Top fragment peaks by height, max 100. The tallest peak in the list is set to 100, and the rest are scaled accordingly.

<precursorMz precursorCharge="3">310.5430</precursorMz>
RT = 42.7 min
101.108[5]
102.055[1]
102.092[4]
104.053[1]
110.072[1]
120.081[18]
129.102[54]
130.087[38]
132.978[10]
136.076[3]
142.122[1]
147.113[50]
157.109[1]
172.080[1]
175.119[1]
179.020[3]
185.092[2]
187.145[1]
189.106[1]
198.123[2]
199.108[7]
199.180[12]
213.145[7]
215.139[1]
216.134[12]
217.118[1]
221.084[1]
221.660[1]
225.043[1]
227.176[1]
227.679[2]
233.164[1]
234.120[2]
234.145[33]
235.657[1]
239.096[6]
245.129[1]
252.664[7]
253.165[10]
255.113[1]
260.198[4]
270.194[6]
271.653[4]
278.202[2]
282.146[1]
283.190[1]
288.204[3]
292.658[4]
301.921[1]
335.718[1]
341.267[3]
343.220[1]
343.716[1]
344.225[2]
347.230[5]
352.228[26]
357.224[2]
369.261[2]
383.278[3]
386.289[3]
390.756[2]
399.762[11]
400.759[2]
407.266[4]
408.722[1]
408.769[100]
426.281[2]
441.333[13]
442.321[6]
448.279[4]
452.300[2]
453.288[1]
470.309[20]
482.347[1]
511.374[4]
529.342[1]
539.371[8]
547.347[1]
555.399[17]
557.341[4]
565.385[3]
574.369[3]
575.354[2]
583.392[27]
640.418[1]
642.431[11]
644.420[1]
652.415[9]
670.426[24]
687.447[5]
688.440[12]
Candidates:
  IIRVTLSK, probability 0.99
PTMs: none
Formula: C42H80N12O11
Monoisotopic mass: 928.6070 Da
Mass error: +0.2 ppm
Matched intensity: 64%
Bond coverage: 7 of 7
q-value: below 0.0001
Protein: Polypyrimidine tract-binding protein 2 (Ptbp2, Q91Z31)
Organism: Mus musculus
Neutral mass: 928.607 Da
Order not shown by the fragments: none
Peak labels: 101.108 = K immonium, 129.102 = y1-18, 130.087 = y1-17, 147.113 = y1, 187.145 = internal TL-28, 199.180 = a2, 215.139 = internal TL, 216.134 = y2-18, 217.118 = y2-17, 227.176 = b2, 233.164 = b4-17^2, 234.145 = y2, 270.194 = internal IR, 343.220 = y6-18^2, 343.716 = y6-17^2, 347.230 = y3, 352.228 = y6^2, 357.224 = internal RVT, 369.261 = internal IRV, 383.278 = b3, 399.762 = y7-18^2, 408.769 = y7^2, 448.279 = y4, 470.309 = internal IRVT, 482.347 = b4, 547.347 = y5, 555.399 = a5, 565.385 = b5-18, 583.392 = b5

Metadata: The sample under study is from Mus musculus. Digestion: trypsin. How were the spectra acquired? On Q Exactive HF, using HCD.